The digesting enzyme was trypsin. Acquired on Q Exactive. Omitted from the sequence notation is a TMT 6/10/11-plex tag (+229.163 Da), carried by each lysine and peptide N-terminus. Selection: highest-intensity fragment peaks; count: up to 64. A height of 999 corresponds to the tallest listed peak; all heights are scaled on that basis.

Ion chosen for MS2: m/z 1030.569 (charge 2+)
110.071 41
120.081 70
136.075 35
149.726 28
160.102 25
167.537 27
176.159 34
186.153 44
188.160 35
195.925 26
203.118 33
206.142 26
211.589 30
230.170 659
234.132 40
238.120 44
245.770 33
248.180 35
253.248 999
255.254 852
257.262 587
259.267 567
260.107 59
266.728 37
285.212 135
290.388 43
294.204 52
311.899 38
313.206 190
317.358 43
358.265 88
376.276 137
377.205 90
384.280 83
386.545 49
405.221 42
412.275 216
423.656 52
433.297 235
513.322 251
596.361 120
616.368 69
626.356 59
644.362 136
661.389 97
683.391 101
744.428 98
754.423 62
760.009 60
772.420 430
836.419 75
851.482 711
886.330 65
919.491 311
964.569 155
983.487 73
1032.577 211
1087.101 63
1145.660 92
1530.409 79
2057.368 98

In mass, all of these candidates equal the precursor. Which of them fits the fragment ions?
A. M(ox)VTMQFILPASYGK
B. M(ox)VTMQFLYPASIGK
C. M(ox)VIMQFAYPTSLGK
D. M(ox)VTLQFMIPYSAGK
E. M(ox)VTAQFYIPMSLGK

A

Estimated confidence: probable, 95%
Explained peaks:
- y1, 376.28
- y2, 433.30
- y3, 596.36
- y4, 683.39
- y5, 754.42
- y6, 851.48
- y7, 964.57
- b1, 377.21
- b5, 836.42
- b6, 983.49
- y1-H2O, 358.27
- b2-CH4SO, 412.28
- b3-CH4SO, 513.32
- b4-CH4SO, 644.36
- b5-CH4SO, 772.42
- b6-CH4SO, 919.49
- b7-CH4SO, 1032.58
- b8-CH4SO, 1145.66
- immonium F, 120.08
- immonium Y, 136.08
- cleaved tag, 230.17